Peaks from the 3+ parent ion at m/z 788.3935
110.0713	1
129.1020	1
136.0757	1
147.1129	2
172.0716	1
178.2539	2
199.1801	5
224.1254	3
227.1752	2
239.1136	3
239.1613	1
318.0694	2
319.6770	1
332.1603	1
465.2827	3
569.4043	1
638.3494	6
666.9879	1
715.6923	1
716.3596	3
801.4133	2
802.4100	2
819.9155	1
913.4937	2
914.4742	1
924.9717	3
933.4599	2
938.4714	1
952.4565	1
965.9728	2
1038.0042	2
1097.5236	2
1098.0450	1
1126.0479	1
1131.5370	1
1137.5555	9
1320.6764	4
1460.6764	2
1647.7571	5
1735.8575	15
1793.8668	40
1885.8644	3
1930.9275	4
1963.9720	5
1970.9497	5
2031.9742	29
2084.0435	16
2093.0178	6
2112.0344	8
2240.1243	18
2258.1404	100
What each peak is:
m/z 638.3494: y6
m/z 319.6770: y6 2+
m/z 801.4133: y7
m/z 666.9879: y19 3+
m/z 2112.0344: y20
m/z 913.4937: b8
m/z 136.0757: Imm-Y
Peptide matches:
- K[Label:13C(6)15N(2)]DLYANTVLSGGSTM[Oxidation]YPGIADR[Label:13C(6)15N(4)] - 50%
Neutral mass: 2362.159 Da

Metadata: The specimen is from Homo sapiens. Sample details: strain: Jurkat T cells with heavy-labelled Raji B cells; material: PD-1-OST affinity-purified complexes from cell lysate; extract: Strep-Tactin affinity purification. Proteins were digested with trypsin. Data acquired on Orbitrap Fusion Lumos. Peaks come from MaxQuant's processed lists, in which most multiply charged fragments are given as 1+.